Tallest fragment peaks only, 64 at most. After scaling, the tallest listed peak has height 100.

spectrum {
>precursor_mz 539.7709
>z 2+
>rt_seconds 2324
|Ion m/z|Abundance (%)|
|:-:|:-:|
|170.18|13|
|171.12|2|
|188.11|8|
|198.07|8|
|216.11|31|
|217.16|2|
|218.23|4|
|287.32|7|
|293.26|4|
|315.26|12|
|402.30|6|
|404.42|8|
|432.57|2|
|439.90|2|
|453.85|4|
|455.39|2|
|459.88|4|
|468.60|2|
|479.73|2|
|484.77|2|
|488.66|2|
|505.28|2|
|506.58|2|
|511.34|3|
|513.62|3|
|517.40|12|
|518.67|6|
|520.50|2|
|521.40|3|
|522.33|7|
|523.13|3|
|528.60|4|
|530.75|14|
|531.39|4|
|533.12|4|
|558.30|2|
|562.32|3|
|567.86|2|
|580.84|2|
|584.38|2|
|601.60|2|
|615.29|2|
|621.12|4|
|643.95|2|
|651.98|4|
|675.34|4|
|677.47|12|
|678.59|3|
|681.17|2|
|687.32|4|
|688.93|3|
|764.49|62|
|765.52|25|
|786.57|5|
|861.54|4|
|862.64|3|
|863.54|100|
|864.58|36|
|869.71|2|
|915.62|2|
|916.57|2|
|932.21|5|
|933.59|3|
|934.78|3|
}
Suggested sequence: [Carbamidomethyl]-SAVSC[Carbamidomethyl]LWAK - favoured
Ions assigned:
- a2, 188.11
- b2-H2O, 198.07
- b2, 216.11
- y2, 218.23
- a3, 287.32
- b3, 315.26
- b4, 402.30
- y3, 404.42
- y4, 517.40
- p-H2O^2, 530.75
- b5, 562.32
- b6, 675.34
- y5, 677.47
- y5 iso1, 678.59
- y6, 764.49
- y6 iso1, 765.52
- b7, 861.54
- b7 iso1, 862.64
- y7, 863.54
- y7 iso1, 864.58
- y8-H2O, 916.57

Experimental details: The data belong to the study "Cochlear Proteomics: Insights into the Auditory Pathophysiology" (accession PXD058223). Species of origin: Mus musculus. Recorded for this sample: strain: BALB/c; material: cochlea. Protein cleavage by trypsin. The instrument was LTQ Orbitrap Velos, and the fragmentation method was CID. Low-resolution MS/MS; allow 0.5 m/z on fragment masses.